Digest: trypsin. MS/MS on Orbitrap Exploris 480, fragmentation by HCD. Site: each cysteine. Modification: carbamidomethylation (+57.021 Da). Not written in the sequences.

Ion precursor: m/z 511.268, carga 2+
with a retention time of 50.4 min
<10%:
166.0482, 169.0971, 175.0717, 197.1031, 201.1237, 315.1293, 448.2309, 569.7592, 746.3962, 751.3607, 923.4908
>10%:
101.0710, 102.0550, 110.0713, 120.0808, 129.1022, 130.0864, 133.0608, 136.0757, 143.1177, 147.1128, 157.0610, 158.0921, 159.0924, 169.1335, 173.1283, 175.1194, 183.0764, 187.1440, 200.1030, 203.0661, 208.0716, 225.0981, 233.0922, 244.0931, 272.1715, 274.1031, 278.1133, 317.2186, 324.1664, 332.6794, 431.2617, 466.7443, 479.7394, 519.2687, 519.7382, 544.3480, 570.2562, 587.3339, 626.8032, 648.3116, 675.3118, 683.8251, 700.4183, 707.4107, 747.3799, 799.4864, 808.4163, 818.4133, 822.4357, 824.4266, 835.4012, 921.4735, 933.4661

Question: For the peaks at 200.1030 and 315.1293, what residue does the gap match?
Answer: The difference is 115.0263, which corresponds to aspartate (D), residue mass 115.0269.

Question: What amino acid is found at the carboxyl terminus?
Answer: Lysine, symbol K.

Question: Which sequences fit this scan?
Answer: AQDYINGLK, probability 99%

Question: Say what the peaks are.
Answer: 147.1128 = y1, 317.2186 = y3, 431.2617 = y4, 544.3480 = y5, 707.4107 = y6, 822.4357 = y7, 200.1030 = b2, 315.1293 = b3, 129.1022 = y1-H2O, 130.0864 = y1-NH3, 933.4661 = y8-NH3, 466.7443 = y8-H2O++, 183.0764 = b2-NH3, 101.0710 = imm Q, 136.0757 = imm Y

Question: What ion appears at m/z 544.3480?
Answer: What appears at m/z 544.3480 is y5, namely the last 5 residues (INGLK), charge 1+.

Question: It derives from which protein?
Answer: Diacylglycerol kinase (dagK_1, A0A6N2XNX6, Bacteroides intestinalis), residues 308 to 316; it is shared, with other genes numbering 5.